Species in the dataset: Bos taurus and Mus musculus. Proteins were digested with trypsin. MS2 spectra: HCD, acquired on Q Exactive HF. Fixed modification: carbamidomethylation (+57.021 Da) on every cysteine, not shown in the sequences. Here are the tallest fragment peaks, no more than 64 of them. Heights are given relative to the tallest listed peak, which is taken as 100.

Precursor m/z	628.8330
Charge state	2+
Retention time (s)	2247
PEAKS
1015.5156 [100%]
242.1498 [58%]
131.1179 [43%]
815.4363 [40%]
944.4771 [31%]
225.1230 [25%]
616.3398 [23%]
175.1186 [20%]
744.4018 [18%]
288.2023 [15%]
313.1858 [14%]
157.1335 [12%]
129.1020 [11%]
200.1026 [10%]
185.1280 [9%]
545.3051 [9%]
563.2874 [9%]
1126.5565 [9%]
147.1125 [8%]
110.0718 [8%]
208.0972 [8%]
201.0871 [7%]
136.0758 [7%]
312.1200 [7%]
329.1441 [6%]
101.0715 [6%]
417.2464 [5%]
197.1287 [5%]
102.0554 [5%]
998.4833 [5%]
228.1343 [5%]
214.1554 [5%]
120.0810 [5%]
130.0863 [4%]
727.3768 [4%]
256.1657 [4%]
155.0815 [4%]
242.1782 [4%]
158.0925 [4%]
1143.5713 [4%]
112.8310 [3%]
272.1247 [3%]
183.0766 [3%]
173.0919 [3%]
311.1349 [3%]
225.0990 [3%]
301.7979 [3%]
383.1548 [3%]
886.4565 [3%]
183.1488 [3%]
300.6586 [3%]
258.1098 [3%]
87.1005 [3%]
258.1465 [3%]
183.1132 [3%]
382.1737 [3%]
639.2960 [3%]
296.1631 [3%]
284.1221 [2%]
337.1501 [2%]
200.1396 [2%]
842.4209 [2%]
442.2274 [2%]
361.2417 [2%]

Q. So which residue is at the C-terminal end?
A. Arginine (R)

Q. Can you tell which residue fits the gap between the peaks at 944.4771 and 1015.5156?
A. The interval measures 71.0385 and matches alanine (A), residue mass 71.0371.

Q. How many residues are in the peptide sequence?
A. Residues: 11.

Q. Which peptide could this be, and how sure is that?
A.
1. LQAEAQAQELR, secure, 99%

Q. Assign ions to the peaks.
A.
y9 1015.5156
b2 242.1498
y7 815.4363
y8 944.4771
b2-17 225.1230
y5 616.3398
y1 175.1186
y6 744.4018
y2 288.2023
b3 313.1858
int QA 200.1026
y4 545.3051
y10-18^2 563.2874
y10-17 1126.5565
int AE 201.0871
int QAE 329.1441
immonium Q 101.0715
y3 417.2464
immonium E 102.0554
y9-17 998.4833
a2 214.1554
y6-17 727.3768
y1-17 158.0925
y10 1143.5713
int AEA 272.1247
int AE-18 183.0766
int AE-28 173.0919
int QAE-18 311.1349
int QE 258.1098
b3-17 296.1631
b4 442.2274

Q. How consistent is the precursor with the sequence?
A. Error -0.5 ppm vs. calculated m/z 628.8333.

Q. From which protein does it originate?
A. FYVE and coiled-coil domain-containing protein 1 (Fyco1, Q8VDC1, Mus musculus), residues 685 to 695.

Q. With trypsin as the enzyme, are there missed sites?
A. The peptide contains none.

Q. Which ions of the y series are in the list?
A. y1, y2, y3, y4, y5, y6, y7, y8, y9 and y10.